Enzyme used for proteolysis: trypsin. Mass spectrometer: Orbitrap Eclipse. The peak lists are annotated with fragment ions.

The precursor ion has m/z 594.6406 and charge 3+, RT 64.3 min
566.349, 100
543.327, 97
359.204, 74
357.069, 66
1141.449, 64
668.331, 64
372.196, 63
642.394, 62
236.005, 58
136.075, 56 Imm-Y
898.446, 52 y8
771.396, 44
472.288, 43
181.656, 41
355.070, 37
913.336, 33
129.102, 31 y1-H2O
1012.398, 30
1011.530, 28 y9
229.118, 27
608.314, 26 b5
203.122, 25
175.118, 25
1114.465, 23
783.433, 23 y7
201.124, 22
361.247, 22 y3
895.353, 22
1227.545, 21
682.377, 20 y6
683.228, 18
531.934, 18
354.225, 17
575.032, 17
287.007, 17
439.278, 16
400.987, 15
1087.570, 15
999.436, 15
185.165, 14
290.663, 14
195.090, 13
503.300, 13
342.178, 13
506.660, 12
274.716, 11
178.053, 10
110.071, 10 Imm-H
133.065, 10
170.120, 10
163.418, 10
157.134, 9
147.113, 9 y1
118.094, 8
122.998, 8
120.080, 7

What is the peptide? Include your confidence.
KHENVYIDTSAYTIK 99%

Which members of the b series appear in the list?
b5.

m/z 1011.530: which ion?
Ion: y9. m/z: 1011.530. Corresponds to the last 9 residues (IDTSAYTIK), charge 1+.

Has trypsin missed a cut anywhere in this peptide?
1 left uncut: after K1.

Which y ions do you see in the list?
y1, y3, y6, y7, y8 and y9.